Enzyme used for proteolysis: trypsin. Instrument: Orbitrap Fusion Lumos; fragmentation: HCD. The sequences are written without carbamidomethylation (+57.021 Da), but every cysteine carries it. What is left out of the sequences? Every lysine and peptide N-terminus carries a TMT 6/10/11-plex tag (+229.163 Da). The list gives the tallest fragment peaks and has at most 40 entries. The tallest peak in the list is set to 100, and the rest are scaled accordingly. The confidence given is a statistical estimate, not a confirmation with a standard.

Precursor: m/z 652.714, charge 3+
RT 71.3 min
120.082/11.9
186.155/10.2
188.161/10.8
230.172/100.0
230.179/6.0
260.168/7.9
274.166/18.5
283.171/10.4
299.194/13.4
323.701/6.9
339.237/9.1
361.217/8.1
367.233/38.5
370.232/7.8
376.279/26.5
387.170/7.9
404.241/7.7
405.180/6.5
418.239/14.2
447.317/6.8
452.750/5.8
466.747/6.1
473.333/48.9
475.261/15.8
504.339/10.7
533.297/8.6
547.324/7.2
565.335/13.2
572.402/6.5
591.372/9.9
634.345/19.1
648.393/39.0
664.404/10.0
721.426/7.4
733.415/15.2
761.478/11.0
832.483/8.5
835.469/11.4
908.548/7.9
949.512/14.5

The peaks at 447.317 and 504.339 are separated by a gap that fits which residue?
The peaks are 57.022 apart, matching glycine (G) with residue mass 57.021.

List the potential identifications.
HPTVGNNVFIGSGAK
Assignment confidence: 0.99

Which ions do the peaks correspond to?
* 120.082 = imm F
* 230.172 = whole tag
* 274.166 = b3-H2O²⁺
* 283.171 = b3²⁺
* 323.701 = b4-H2O²⁺
* 339.237 = a1
* 361.217 = b5²⁺
* 367.233 = b1
* 376.279 = y1
* 418.239 = b6²⁺
* 447.317 = y2
* 466.747 = b7-NH3²⁺
* 475.261 = b7²⁺
* 504.339 = y3
* 547.324 = b3-H2O
* 565.335 = b3
* 591.372 = y4
* 648.393 = y5
* 664.404 = b4
* 721.426 = b5
* 761.478 = y6
* 835.469 = b6
* 908.548 = y7
* 949.512 = b7

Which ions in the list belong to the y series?
y1, y2, y3, y4, y5, y6 and y7.

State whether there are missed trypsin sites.
None.